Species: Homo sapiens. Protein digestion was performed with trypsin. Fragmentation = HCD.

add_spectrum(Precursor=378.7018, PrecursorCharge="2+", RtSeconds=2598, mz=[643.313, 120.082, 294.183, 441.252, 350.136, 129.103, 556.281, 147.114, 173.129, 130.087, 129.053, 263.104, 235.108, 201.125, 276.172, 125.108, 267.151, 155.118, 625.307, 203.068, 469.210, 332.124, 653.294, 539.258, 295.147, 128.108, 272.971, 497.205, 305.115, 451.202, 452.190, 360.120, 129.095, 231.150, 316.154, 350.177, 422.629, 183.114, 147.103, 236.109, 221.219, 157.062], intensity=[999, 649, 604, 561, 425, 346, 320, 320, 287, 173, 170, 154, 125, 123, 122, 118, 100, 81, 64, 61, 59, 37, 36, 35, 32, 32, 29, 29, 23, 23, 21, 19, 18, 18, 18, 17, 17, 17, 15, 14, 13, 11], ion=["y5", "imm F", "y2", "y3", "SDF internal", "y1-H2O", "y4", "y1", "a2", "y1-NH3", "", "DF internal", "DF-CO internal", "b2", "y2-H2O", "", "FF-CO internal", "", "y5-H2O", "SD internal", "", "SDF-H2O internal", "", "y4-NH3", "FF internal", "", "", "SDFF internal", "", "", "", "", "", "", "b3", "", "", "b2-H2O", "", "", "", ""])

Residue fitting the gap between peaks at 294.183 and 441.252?
Difference 147.069, in line with phenylalanine (F) (residue mass 147.068).

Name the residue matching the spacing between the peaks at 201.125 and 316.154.
The interval measures 115.029 and matches aspartate (D), residue mass 115.027.

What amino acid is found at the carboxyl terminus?
Lysine (K).

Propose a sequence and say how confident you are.
- LSDFFK: confident